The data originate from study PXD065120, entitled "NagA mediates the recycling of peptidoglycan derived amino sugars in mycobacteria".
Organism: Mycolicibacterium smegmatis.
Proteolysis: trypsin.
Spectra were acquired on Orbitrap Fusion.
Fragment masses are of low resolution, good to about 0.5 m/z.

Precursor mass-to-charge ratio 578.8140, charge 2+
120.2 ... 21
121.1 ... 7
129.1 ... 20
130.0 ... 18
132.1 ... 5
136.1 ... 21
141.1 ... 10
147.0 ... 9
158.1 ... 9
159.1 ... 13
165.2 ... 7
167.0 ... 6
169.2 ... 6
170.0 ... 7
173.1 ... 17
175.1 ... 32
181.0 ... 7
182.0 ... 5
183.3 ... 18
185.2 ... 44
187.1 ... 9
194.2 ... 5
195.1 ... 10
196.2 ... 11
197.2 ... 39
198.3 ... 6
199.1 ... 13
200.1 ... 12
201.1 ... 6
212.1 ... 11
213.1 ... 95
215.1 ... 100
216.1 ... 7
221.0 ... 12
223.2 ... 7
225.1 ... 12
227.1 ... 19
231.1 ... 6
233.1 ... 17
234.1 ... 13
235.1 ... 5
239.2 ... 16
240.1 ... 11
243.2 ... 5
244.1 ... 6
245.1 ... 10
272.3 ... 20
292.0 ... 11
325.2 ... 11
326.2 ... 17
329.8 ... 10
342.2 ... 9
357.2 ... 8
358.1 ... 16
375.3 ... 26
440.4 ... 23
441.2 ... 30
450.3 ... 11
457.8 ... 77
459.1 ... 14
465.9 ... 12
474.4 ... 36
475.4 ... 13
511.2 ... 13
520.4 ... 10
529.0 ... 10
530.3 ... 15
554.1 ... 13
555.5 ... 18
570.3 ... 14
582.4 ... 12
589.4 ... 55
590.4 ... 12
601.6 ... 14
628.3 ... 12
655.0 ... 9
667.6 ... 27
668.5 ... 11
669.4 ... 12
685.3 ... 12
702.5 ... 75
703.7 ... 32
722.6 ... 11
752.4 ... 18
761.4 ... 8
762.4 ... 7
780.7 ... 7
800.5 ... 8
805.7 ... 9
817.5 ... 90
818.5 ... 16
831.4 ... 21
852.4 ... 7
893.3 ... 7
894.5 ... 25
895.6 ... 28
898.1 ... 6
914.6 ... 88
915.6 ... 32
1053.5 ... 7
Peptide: ELPDLDVTVR [99%]
Mods: none | Mass error: -0.1 ppm | Intensity explained: 37% | Bonds covered: 7 of 9 | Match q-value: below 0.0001 | Order not shown by the fragments: E1-L2, T8-V9
Peak labels: a2 = 215.1, y7 = 817.5, y8 = 914.6, y8^2 = 457.8, y6 = 702.5, y5 = 589.4, y4 = 474.4, y1 = 175.1, y8 isotope = 915.6, y3 = 375.3, y7 isotope = 818.5, y4 isotope = 475.4, b2-18 = 225.1, y5 isotope = 590.4, y7-17 = 800.5, y3-18 = 357.2, b2 = 243.2